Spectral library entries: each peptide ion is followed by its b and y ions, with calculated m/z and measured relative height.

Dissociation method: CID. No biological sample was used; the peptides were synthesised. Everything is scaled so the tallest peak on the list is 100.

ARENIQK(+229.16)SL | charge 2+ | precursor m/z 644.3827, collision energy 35
228.146	11	b2
352.729	9	y4++
356.690	3	b6++
357.188	17	b3
409.271	3	y5++
471.231	14	b4
530.814	34	y7++
535.319	54	b7++
576.392	54	y3
578.835	100	b8++
584.315	20	b5
608.864	37	y8++
704.450	69	y4
712.374	14	b6
817.534	23	y5
931.577	26	y6
1060.620	31	y7

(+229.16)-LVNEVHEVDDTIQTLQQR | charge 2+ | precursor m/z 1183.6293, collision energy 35
343.254	5	b1
431.236	5	y3
442.323	12	b2
544.320	8	y4
556.366	13	b3
609.310	2	y10++
632.840	4	b9++
645.368	11	y5
685.408	72	b4
690.354	2	b10++
740.878	4	b11++
773.426	21	y6
784.477	54	b5
791.895	4	y13++
861.449	2	b13++
886.510	9	y7
905.950	2	y15++
921.536	34	b6
962.972	6	y16++
968.515	1	b15++
987.558	100	y8
1012.506	5	y17++
1032.544	1	b16++
1050.578	43	b7
1096.573	8	b17++
1102.585	82	y9
1149.646	29	b8
1217.612	32	y10
1264.673	55	b9
1316.680	38	y11
1379.700	56	b10
1445.723	34	y12
1480.748	6	b11
1582.782	59	y13
1593.832	7	b12
1681.850	21	y14
1721.891	6	b13
1810.893	6	y15
1924.936	11	y16
1936.022	4	b15

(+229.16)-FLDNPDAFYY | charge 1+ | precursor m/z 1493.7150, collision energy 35
490.323	5	b2
605.350	76	b3
719.393	44	b4
775.330	2	y6
816.445	7	b5
889.373	2	y7
931.472	94	b6
1002.509	53	b7
1149.578	100	b8
1312.641	95	b9

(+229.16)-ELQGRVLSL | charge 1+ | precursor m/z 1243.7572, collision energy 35
359.213	3	b1
472.297	8	b2
587.388	2	y5
600.355	17	b3
644.409	5	y6
657.377	7	b4
772.468	16	y7
813.478	27	b5
885.552	100	y8
912.546	8	b6
1025.630	14	b7
1112.662	25	b8

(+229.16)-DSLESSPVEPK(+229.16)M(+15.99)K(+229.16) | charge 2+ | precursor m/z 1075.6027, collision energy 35
345.197	12	b1
376.276	4	y1
432.229	8	b2
523.311	3	y2
545.313	15	b3
651.896	8	y7++
674.356	37	b4
695.412	4	y8++
738.928	8	y9++
761.388	25	b5
803.450	2	y10++
814.451	10	b11++
848.420	46	b6
859.992	1	y11++
880.569	1	y3
887.969	4	b12++
903.508	57	y12++
945.473	4	b7
977.622	80	y4
1106.664	13	y5
1173.584	100	b9
1205.733	3	y6
1302.786	42	y7
1389.818	12	y8
1476.850	16	y9
1605.892	4	y10
1627.894	6	b11
1718.976	2	y11
1774.930	2	b12
1806.008	6	y12

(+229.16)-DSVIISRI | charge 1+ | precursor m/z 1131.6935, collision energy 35
432.229	2	b2
531.298	6	b3
644.382	12	b4
700.472	1	y6
757.466	11	b5
787.504	100	y7
844.498	4	b6
1000.599	14	b7

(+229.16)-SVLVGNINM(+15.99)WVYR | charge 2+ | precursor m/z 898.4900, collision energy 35
416.271	50	b2
529.355	100	b3
628.423	75	b4
1168.557	75	y9
1267.625	25	y10

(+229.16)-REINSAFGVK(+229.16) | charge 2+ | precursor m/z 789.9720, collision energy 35
375.739	3	y5++
376.276	100	y1
386.271	23	b1
415.240	9	b5++
475.344	14	y2
476.277	9	y7++
515.314	20	b2
524.293	3	b7++
532.366	43	y3
532.819	11	y8++
552.804	20	b8++
597.340	20	y9++
602.338	11	b9++
628.398	14	b3
679.434	29	y4
742.441	43	b4
750.471	31	y5
829.473	6	b5
837.503	23	y6
900.510	17	b6
951.546	17	y7
1047.578	23	b7
1064.630	14	y8
1104.600	11	b8
1193.673	43	y9
1203.668	74	b9

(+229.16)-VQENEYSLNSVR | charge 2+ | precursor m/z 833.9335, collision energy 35
274.187	3	y2
329.239	50	b1
361.219	10	y3
419.725	3	y7++
457.297	40	b2
475.262	13	y4
484.246	7	y8++
541.267	7	y9++
586.340	63	b3
588.346	20	y5
605.789	7	y10++
669.818	13	y11++
675.378	63	y6
700.383	63	b4
829.425	7	b5
838.442	33	y7
967.484	23	y8
992.489	57	b6
1079.521	57	b7
1081.527	73	y9
1192.605	40	b8
1210.570	43	y10
1306.648	27	b9
1338.628	100	y11
1393.680	27	b10
1492.748	30	b11